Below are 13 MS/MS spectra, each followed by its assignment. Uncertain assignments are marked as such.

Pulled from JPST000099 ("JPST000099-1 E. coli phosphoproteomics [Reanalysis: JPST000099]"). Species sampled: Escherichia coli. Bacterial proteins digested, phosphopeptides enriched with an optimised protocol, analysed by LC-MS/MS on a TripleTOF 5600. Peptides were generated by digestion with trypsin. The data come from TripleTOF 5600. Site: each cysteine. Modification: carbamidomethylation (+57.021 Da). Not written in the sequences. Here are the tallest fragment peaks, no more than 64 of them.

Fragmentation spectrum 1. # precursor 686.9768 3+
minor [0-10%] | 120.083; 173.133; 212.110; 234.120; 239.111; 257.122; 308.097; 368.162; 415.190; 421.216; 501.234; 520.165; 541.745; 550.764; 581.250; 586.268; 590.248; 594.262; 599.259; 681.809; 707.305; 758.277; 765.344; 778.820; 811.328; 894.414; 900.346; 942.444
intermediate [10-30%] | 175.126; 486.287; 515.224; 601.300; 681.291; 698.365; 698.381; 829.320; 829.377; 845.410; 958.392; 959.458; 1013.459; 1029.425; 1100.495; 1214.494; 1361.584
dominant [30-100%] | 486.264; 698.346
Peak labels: 486.264 -> y4 | 601.300 -> y5 | 698.346 -> y6 | 845.410 -> y7 | 959.458 -> y8 | 586.268 -> b5 | 958.392 -> b8 | 1029.425 -> b9 | 515.224 -> b9^2+ | 1214.494 -> b11 | 1361.584 -> b12 | 681.291 -> b12^2+ | 942.444 -> y8-NH3 | 1013.459 -> y9-NH3 | 421.216 -> b4-H2O | 811.328 -> b7-H2O | 778.820 -> b14-NH3^2+ | 257.122 -> internal AAN | 120.083 -> imm. F
Candidate peptides:
1) TVTHM[+15.9949]QDEAANFPDPVDR	90%
Explained intensity: 60% | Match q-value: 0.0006 | Observed mass: 2057.909 Da

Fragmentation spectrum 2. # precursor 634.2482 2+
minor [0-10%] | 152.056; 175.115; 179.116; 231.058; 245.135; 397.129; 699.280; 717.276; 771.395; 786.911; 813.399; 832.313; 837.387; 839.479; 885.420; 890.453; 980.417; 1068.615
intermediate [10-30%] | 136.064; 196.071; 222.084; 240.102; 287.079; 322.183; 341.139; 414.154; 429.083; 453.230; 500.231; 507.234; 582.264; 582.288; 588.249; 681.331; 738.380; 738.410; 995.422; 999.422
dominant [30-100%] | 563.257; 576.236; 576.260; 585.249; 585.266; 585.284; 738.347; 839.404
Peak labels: 175.115 -> y1 | 322.183 -> y2 | 453.230 -> y3 | 582.264 -> y4 | 681.331 -> y5 | 738.347 -> y6 | 839.404 -> y7 | 999.422 -> y8 | 500.231 -> y8^2+ | 429.083 -> b3 | 588.249 -> b6-H3PO4 | 717.276 -> b7-H3PO4 | 585.266 -> prec-H3PO4^2+
Candidate peptides:
1) S[+79.9663]TCTGVEMFR	80%
2) ST[+79.9663]CTGVEMFR	15%
Same sequence; the site is what is uncertain.
Observed mass: 1266.482 Da

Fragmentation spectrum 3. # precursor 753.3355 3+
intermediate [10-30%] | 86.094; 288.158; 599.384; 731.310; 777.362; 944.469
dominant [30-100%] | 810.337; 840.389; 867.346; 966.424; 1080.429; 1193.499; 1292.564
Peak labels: 810.337 -> y7 | 867.346 -> y8 | 966.424 -> y9 | 1080.429 -> b8 | 1193.499 -> b9 | 1292.564 -> b10 | 86.094 -> imm. L/I
Candidate peptides:
1) CPYFYFSDLVVGETTCDGK	90%
Explained intensity: 70% | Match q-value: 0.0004 | Observed mass: 2256.985 Da

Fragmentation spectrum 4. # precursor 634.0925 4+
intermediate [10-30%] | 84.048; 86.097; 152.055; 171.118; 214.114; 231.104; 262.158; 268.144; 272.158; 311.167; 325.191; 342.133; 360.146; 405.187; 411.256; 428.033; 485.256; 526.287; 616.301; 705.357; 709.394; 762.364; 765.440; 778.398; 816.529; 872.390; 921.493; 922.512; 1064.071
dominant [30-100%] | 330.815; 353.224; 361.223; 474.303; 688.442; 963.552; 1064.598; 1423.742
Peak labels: 361.223 -> y3 | 474.303 -> y4 | 688.442 -> y6 | 963.552 -> y8 | 1064.598 -> y9 | 1423.742 -> y12 | 272.158 -> b3 | 353.224 -> b4-H2O | 86.097 -> imm. L/I
Candidate peptides:
1) GITVNPVQSTITEETFQTLLVSR	90%
Explained intensity: 47% | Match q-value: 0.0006 | Observed mass: 2532.341 Da

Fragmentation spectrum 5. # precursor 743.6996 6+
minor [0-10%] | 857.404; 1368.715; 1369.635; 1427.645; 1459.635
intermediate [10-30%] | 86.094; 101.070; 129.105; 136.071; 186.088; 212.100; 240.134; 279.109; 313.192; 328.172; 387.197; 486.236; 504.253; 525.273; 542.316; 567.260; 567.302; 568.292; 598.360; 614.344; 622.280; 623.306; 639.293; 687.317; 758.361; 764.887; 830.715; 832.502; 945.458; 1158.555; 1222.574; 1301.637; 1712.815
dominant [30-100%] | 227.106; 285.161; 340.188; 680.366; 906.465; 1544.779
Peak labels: 680.366 -> y5 | 906.465 -> y7 | 1544.779 -> y13 | 285.161 -> b3 | 1301.637 -> y11-NH3 | 129.105 -> a2 | 340.188 -> internal PEI | 86.094 -> imm. L/I | 101.070 -> imm. Q
Candidate peptides:
1) VGQIDGEAWHQFSQQYNAQTQALLAQPEIANNPELYQEK	60%
Observed mass: 4456.154 Da

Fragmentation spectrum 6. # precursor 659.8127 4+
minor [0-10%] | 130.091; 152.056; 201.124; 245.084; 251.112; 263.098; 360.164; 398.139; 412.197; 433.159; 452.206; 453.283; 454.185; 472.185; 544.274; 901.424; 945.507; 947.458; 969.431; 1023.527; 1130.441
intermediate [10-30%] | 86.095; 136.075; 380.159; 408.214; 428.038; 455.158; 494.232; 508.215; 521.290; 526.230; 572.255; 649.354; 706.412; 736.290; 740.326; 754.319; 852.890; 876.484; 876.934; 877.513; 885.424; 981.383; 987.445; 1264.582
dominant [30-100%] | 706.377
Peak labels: 408.214 -> y4 | 521.290 -> y5 | 649.354 -> y7 | 706.377 -> y8 | 876.484 -> y10 | 1023.527 -> y11 | 472.185 -> b5 | 885.424 -> b10 | 398.139 -> b4-NH3 | 455.158 -> b5-NH3 | 754.319 -> b9-H2O | 969.431 -> b11-NH3 | 201.124 -> internal SI | 86.095 -> imm. L/I | 136.075 -> imm. Y
Candidate peptides:
1) QNGDGVGGSITYDYEGFGIGGAISSSK	85%
Explained intensity: 46% | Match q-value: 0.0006 | Observed mass: 2635.222 Da

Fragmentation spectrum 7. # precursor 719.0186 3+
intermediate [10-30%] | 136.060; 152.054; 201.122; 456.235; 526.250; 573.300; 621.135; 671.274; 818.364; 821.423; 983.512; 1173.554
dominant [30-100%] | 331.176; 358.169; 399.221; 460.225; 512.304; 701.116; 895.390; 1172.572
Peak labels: 671.274 -> y5 | 399.221 -> b4 | 512.304 -> b5 | 983.512 -> b10 | 331.176 -> y3-H3PO4 | 573.300 -> y5-H3PO4 | 895.390 -> y7-NH3 | 201.122 -> a2
Candidate peptides:
1) DIAVLEDAGVPYQLLES[+79.9663]SR	45%
2) DIAVLEDAGVPYQLLESS[+79.9663]R	45%
Same sequence; the site is what is uncertain.
Observed mass: 2154.034 Da

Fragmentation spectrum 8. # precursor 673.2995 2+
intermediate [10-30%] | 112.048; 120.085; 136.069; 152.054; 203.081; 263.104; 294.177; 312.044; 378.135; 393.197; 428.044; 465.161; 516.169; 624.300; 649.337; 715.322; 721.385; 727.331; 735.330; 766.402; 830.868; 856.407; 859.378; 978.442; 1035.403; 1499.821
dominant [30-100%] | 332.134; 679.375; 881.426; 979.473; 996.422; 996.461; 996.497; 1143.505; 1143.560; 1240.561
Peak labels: 294.177 -> y2 | 679.375 -> y6 | 766.402 -> y7 | 881.426 -> y8 | 996.461 -> y9 | 1143.505 -> y10 | 465.161 -> b4 | 978.442 -> y9-H2O | 1035.403 -> b10-NH3
Candidate peptides:
1) DSFDDSSANLFK	90%
Explained intensity: 37% | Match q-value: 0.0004 | Observed mass: 1344.584 Da

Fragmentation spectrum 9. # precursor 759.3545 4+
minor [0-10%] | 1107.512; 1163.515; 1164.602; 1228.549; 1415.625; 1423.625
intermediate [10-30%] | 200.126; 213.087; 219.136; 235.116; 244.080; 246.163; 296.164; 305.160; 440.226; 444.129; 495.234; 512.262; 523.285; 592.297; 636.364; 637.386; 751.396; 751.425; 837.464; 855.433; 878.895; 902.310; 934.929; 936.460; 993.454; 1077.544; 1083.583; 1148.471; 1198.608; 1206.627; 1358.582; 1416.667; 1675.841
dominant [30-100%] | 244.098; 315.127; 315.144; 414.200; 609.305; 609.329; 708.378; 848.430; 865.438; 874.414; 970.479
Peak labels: 512.262 -> y4 | 609.305 -> y5 | 305.160 -> y5^2+ | 708.378 -> y6 | 855.433 -> y7 | 970.479 -> y8 | 1198.608 -> y10 | 1415.625 -> y12 | 878.895 -> y15^2+ | 1163.515 -> y20^2+ | 874.414 -> y23^3+ | 315.127 -> b3 | 414.200 -> b4 | 1164.602 -> b11 | 495.234 -> y4-NH3 | 296.164 -> internal PPT
Candidate peptides:
1) DQAVPPTINLDNPDEGCDLDFVPHEAR	90%
Explained intensity: 38% | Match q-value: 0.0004 | Observed mass: 3033.389 Da

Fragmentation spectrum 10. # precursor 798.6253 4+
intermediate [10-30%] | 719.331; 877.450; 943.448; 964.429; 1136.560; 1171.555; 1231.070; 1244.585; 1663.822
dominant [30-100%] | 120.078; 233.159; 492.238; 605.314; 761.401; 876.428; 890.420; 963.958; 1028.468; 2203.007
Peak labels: 492.238 -> y4 | 605.314 -> y5 | 761.401 -> y7 | 876.428 -> y8 | 1171.555 -> b11 | 719.331 -> b13^2+ | 890.420 -> b16^2+ | 963.958 -> b17^2+ | 1028.468 -> b18^2+ | 2203.007 -> b19 | 1244.585 -> b22^2+ | 120.078 -> imm. F
Candidate peptides:
1) DGTINVDHGYVHEIDNFEFIDGVIDAMR	90%
Explained intensity: 79% | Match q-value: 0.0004 | Observed mass: 3190.472 Da

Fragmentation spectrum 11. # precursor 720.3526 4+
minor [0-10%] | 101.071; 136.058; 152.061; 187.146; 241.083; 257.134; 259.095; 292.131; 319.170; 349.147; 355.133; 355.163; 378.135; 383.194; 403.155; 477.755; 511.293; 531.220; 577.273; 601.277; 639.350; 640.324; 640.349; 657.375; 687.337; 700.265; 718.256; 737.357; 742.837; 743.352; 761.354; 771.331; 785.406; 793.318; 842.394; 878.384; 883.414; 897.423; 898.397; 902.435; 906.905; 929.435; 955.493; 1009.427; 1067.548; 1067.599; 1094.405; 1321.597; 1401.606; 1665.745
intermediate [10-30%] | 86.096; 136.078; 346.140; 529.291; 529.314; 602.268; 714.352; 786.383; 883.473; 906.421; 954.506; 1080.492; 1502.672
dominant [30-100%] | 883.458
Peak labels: 319.170 -> y3 | 529.291 -> y5 | 657.375 -> y6 | 786.383 -> y7 | 883.458 -> y8 | 954.506 -> y9 | 477.755 -> y9^2+ | 1067.599 -> y10 | 842.394 -> b15^2+ | 906.421 -> b16^2+ | 511.293 -> y5-H2O | 639.350 -> y6-H2O | 640.324 -> y6-NH3 | 346.140 -> b3-NH3 | 403.155 -> b4-NH3 | 531.220 -> b5-NH3 | 601.277 -> b6-H2O | 602.268 -> b6-NH3 | 714.352 -> b7-H2O | 785.406 -> b8-H2O | 1080.492 -> b10-NH3 | 1502.672 -> b14-H2O | 1665.745 -> b15-H2O | 897.423 -> b16-H2O^2+ | 101.071 -> a1 | 292.131 -> internal YQ | 355.163 -> internal PEQ | 383.194 -> internal PLGD | 86.096 -> imm. L/I | 136.078 -> imm. Y
Candidate peptides:
1) QAYGQALAMYHGQTYQIAPEQPLGDK	60%
Observed mass: 2877.381 Da

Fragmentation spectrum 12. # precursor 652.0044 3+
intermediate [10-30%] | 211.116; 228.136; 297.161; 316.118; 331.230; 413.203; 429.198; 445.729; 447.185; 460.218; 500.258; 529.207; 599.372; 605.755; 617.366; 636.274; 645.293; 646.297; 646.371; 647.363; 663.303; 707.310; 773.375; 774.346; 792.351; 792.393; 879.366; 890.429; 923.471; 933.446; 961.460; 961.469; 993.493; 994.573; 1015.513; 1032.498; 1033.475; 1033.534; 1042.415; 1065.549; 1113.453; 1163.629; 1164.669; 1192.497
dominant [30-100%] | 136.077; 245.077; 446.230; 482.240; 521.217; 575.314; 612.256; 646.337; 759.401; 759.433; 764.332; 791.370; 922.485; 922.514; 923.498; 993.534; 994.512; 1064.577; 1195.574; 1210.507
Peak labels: 331.230 -> y3 | 575.314 -> y5 | 646.337 -> y6 | 759.433 -> y7 | 922.485 -> y8 | 993.534 -> y9 | 1064.577 -> y10 | 1163.629 -> y11 | 228.136 -> b2 | 663.303 -> b6 | 791.370 -> b7 | 890.429 -> b8 | 961.469 -> b9 | 1032.498 -> b10 | 1195.574 -> b11 | 482.240 -> b5-H2O | 645.293 -> b6-H2O | 774.346 -> b7-NH3 | 245.077 -> internal DE | 429.198 -> internal LADE | 136.077 -> imm. Y
Candidate peptides:
1) VQNASYQVAAYLADEIAK	99%
Explained intensity: 45% | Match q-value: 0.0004 | Observed mass: 1952.991 Da

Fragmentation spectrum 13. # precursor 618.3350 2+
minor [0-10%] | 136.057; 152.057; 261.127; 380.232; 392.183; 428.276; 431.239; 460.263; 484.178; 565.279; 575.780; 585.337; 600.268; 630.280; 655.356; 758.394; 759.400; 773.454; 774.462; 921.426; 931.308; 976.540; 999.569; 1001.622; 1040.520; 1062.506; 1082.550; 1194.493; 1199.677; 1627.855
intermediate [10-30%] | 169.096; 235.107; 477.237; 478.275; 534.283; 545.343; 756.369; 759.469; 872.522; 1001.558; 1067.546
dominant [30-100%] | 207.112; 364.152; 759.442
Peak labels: 478.275 -> y4 | 759.442 -> y7 | 872.522 -> y8 | 1001.558 -> y9 | 235.107 -> b2 | 364.152 -> b3 | 477.237 -> b4 | 758.394 -> b7 | 207.112 -> a2 | 169.096 -> internal PA
Candidate peptides:
1) SFELPALPYAK	90%
Explained intensity: 56% | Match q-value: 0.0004 | Observed mass: 1234.655 Da